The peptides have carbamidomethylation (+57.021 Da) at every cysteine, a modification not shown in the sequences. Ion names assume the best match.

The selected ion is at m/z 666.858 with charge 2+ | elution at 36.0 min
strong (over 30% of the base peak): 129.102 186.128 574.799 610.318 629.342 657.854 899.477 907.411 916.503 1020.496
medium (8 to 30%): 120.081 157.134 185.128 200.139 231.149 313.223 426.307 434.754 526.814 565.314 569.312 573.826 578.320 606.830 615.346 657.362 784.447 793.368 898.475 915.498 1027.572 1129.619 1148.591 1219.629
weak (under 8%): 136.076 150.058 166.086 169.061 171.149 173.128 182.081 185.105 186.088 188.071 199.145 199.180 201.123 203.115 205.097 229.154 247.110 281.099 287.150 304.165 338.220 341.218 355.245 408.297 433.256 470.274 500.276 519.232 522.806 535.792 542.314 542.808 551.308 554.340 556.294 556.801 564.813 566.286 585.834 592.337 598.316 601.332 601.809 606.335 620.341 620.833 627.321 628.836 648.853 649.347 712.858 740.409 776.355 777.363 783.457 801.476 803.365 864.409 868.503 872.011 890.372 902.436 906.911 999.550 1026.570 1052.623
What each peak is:
150.06,y1
281.10,y2
793.37,y6
907.41,y7
1020.50,y8
1148.59,y9
574.80,y9^2
1219.63,y10
610.32,y10^2
185.13,b2
313.22,b3
426.31,b4
1052.62,b9
526.81,b9^2
592.34,b10^2
566.29,y9-NH3^2
601.81,y10-NH3^2
408.30,b4-H2O
157.13,a2
657.85,parent-H2O^2
Matches: {"IAKINQRLDMM": 0.99}
Modifications: none; Molecular formula: C56H101N17O16S2; Backbone bonds with an ion: 7 of 10; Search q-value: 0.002; Source protein: A-kinase anchor protein 8 (AKAP8, O43823); Position in protein: 93-103; Taxon: Homo sapiens; Cleavage: one end was not made by the enzyme; Stretches of unproven order: Q6-D9

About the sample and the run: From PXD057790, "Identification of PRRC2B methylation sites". Organism: Homo sapiens. Sample details: strain: HEK 293T; extract: chymotrypsin digest. The digestion used chymotrypsin. Acquisition details: instrument Q Exactive, fragmentation HCD.